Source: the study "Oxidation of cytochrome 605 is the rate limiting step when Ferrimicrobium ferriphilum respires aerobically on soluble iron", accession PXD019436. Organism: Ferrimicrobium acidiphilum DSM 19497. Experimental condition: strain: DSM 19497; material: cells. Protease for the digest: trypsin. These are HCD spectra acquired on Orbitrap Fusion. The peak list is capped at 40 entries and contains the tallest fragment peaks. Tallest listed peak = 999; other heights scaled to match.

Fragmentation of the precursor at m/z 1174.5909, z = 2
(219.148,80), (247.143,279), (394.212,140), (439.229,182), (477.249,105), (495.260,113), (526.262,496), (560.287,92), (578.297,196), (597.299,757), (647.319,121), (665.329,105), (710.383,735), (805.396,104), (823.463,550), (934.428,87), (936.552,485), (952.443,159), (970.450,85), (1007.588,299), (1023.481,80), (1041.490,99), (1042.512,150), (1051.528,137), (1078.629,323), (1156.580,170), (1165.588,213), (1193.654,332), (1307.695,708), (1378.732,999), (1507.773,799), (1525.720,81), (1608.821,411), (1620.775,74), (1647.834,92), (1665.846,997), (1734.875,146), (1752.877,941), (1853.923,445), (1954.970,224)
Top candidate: VFFTTSGTEANDAALLLASTYR
Chance of being right: 0.99
Elemental formula: C105H162N26O35 | Calculated monoisotopic mass: 2347.1696 Da | Share of listed intensity explained: 94% | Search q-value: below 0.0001 | Observed mass: 2347.167 Da | Residues the ladder does not order: V1-F2, T20-R22
Peak annotations: y13 at 1378.732, y16 at 1665.846, y17 at 1752.877, y14 at 1507.773, y5 at 597.299, y6 at 710.383, y12 at 1307.695, y7 at 823.463, y4 at 526.262, y8 at 936.552, y18 at 1853.923, y15 at 1608.821, y11 at 1193.654, y10 at 1078.629, y9 at 1007.588, b2 at 247.143, y19 at 1954.970, precursor-H2O^2 at 1165.588, b5-H2O at 578.297, y3 at 439.229, b9-H2O at 952.443, y20-H2O^2 at 1042.512, b3 at 394.212, y20^2 at 1051.528, b4 at 495.260, b4-H2O at 477.249, b6-H2O at 665.329, b10 at 1041.490, y16-H2O at 1647.834, b9 at 970.450, b15 at 1525.720, b10-H2O at 1023.481, a2 at 219.148